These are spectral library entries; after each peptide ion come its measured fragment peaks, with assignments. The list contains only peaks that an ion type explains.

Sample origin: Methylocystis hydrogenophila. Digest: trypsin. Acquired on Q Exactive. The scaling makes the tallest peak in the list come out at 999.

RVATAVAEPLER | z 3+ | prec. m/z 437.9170
102.055 204 [E immonium]
143.118 321 [internal-VA-CO]
155.082 14 [internal-AT-H2O]
171.113 204 [internal-VA]
173.092 94 [internal-AT]
175.119 207 [y1]
183.150 42 [internal-PL-CO]
201.087 126 [internal-AE]
211.145 40 [internal-PL]
241.148 16 [b5-H2O^2]
257.653 332 [y4^2]
287.136 30 [y2-NH3]
300.155 15 [internal-VAE]
304.161 81 [y2]
340.184 35 [internal-EPL]
400.218 13 [y3-NH3]
410.252 51 [b4-H2O]
417.246 100 [y3]
428.264 71 [b4]
471.304 150 [a5]
497.273 82 [y4-NH3]
499.299 759 [b5]
514.299 999 [y4]
570.372 180 [a6]
598.367 456 [b6]
625.331 55 [y5-H2O]
641.408 113 [a7]
643.340 152 [y5]
669.404 291 [b7]
696.366 28 [y6-H2O]
714.377 338 [y6]
770.451 49 [a8]
798.444 85 [b8]
813.446 15 [y7]
ID confidence: 0.99

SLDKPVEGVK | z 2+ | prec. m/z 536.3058
84.081 400 [K-NH3 immonium]
86.097 708 [L/I immonium]
102.056 66 [E immonium]
129.102 915 [y1-H2O]
130.086 279 [y1-NH3]
147.113 729 [y1]
173.129 999 [a2]
201.123 301 [b2]
303.203 133 [y3]
316.153 94 [b3]
378.736 100 [y7^2]
432.247 55 [y4]
436.251 127 [y8^2]
482.263 81 [internal-PVEGV]
527.299 73 [prec-H2O^2]
628.366 692 [y6]
756.461 163 [y7]
826.429 85 [b8]
871.487 441 [y8]
ID confidence: 0.99

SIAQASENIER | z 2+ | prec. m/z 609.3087
84.045 44 [E-H2O immonium]
86.097 285 [L/I immonium]
87.056 27 [N immonium]
101.071 81 [Q immonium]
172.108 38 [internal-AQ-CO]
173.128 999 [a2]
175.119 226 [y1]
200.103 341 [internal-AQ]
201.123 492 [b2]
254.149 15 [b3-H2O]
271.139 47 [internal-AQA]
272.160 111 [b3]
304.162 65 [y2]
382.208 24 [b4-H2O]
400.219 35 [b4]
417.245 32 [y3]
464.727 151 [y8-H2O^2]
500.250 50 [y9-H2O^2]
500.739 30 [y9-NH3^2]
531.289 105 [y4]
660.334 84 [y5]
747.363 431 [y6]
800.387 24 [y7-H2O]
818.400 783 [y7]
928.443 26 [y8-H2O]
929.431 99 [y8-NH3]
946.458 218 [y8]
1000.471 33 [y9-NH3]
1017.498 674 [y9]
ID confidence: 0.99

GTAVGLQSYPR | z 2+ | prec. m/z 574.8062
86.097 875 [L/I immonium]
131.081 64 [a2]
136.076 42 [Y immonium]
141.066 121 [b2-H2O]
143.118 164 [internal-AV-CO]
159.077 67 [b2]
171.113 65 [internal-AV]
173.092 19 [internal-TA]
175.119 59 [y1]
212.103 553 [b3-H2O]
228.134 37 [internal-AVG]
230.113 171 [b3]
255.145 54 [y2-NH3]
272.172 152 [y2]
301.187 118 [a4]
311.170 17 [b4-H2O]
316.661 16 [y5-H2O^2]
329.182 36 [b4]
368.194 20 [b5-H2O]
382.208 18 [y6^2]
435.234 66 [y3]
481.275 40 [b6-H2O]
522.267 222 [y4]
632.318 17 [y5-H2O]
633.304 21 [y5-NH3]
650.325 280 [y5]
763.411 140 [y6]
803.403 19 [y7-NH3]
820.431 999 [y7]
919.501 169 [y8]
ID confidence: 0.99